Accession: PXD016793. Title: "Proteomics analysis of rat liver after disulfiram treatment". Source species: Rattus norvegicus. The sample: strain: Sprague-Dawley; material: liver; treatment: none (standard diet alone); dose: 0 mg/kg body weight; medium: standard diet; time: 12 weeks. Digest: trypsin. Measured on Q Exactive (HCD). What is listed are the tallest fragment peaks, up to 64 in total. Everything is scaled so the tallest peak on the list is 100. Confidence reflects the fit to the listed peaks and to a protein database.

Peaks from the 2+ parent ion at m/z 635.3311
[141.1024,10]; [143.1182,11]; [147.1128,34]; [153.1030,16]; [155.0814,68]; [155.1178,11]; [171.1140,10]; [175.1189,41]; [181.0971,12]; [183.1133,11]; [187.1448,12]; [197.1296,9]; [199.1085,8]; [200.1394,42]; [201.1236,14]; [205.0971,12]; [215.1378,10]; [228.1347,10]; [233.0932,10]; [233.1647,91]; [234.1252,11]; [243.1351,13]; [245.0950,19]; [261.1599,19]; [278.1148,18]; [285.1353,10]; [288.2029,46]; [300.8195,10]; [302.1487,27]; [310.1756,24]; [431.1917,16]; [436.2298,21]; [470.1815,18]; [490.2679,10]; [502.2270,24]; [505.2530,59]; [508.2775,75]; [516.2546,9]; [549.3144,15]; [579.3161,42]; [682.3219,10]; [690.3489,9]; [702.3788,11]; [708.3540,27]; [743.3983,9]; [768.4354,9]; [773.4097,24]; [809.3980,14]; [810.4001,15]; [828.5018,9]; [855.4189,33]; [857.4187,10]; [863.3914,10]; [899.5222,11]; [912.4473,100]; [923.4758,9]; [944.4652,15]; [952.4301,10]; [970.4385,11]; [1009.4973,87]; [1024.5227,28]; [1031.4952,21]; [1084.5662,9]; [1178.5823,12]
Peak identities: 912.4473 -> y8, 233.1647 -> a2, 1009.4973 -> y9, 508.2775 -> y4, 155.0814 -> internal-PG, 505.2530 -> y9++, 579.3161 -> y5, 147.1128 -> y1, 855.4189 -> y7, 708.3540 -> y6, 302.1487 -> internal-PGF, 310.1756 -> y2, 502.2270 -> internal-PGFEA, 261.1599 -> b2, 431.1917 -> internal-PGFE, 181.0971 -> internal-PT-H2O, 205.0971 -> internal-GF, 490.2679 -> y4-H2O, 171.1140 -> internal-PT-CO, 690.3489 -> y6-H2O, 199.1085 -> internal-PT
Top candidate: FLPGFEAPTYK - 0.99
Molecular formula: C63H88N12O16
Error: +2.8 ppm
Intensity explained: 55%
Bond coverage: 8 of 10
From protein: 4-hydroxyphenylpyruvate dioxygenase (Hpd, P32755)
Residues: 156-166
Taxon: Rattus norvegicus
Neutral mass: 1268.648 Da
Residues whose order the peaks leave open: F1-L2, P8-T9
Probable second peptide in the scan: NIFHQNDTIYNFSSNGHLFNR, 4+, precursor 635.30. Ions: 175.1189 -> y1, 228.1347 -> b2, 436.2298 -> y3, 549.3144 -> y4, 743.3983 -> y6, 944.4652 -> y8, 970.4385 -> b8, 1031.4952 -> y9